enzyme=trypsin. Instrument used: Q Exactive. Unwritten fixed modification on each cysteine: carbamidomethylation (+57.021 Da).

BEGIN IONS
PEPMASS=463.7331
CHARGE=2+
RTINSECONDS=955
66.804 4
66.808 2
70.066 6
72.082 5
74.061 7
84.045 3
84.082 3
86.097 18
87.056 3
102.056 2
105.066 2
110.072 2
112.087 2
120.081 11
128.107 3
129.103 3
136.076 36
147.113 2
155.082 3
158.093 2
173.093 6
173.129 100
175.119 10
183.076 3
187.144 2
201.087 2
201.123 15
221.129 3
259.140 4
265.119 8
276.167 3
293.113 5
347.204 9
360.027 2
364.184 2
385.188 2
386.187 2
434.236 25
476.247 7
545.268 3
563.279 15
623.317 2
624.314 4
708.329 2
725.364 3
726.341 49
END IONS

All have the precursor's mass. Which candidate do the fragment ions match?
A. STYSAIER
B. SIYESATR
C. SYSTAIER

B

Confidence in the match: 99%
Peak identities: 74.06 = immonium T; 84.05 = immonium E-H2O; 86.10 = immonium L/I; 102.06 = immonium E; 112.09 = immonium R-NH3; 136.08 = immonium Y; 155.08 = internal AT-H2O; 158.09 = y1-NH3; 173.09 = internal AT; 173.13 = a2; 175.12 = y1; 201.12 = b2; 259.14 = y2-NH3; 265.12 = internal YE-CO; 276.17 = y2; 293.11 = internal YE; 347.20 = y3; 364.18 = b3; 434.24 = y4; 545.27 = y5-H2O; 563.28 = y5; 708.33 = y6-H2O; 726.34 = y6